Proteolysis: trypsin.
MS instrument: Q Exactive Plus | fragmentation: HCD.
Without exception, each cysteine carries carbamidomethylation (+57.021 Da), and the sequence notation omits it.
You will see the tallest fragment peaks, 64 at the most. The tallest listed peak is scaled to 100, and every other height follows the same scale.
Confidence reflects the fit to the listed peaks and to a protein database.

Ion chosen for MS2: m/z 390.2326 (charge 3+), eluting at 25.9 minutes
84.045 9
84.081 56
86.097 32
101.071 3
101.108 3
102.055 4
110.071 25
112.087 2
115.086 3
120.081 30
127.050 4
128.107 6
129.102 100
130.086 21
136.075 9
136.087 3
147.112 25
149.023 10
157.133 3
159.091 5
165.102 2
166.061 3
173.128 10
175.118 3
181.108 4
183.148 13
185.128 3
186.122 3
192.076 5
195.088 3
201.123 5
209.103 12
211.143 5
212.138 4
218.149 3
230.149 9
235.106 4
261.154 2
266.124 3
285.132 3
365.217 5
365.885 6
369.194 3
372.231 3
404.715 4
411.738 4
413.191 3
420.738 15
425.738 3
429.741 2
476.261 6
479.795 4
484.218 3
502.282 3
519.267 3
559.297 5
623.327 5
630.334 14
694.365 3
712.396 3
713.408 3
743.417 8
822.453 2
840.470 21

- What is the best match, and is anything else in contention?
  VTKPLAGHFAK
Reliability: confident, 99%
Other possibilities: n/a

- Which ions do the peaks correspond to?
  y1-18 129.102, imm. K-17 84.081, imm. L/I 86.097, imm. F 120.081, y1 147.112, imm. H 110.071, y1-17 130.086, y8 840.470, y8(2+) 420.738, y6 630.334, a2 173.128, y7 743.417, PLAGH internal 476.261, y5 559.297, PLAGHF internal 623.327, y3 365.217, b2 201.123, AGH internal 266.124, AGHF internal 413.191, y2 218.149, imm. K 101.108

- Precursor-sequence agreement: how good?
  The mass error is -0.4 ppm, as the calculated m/z is 390.2328.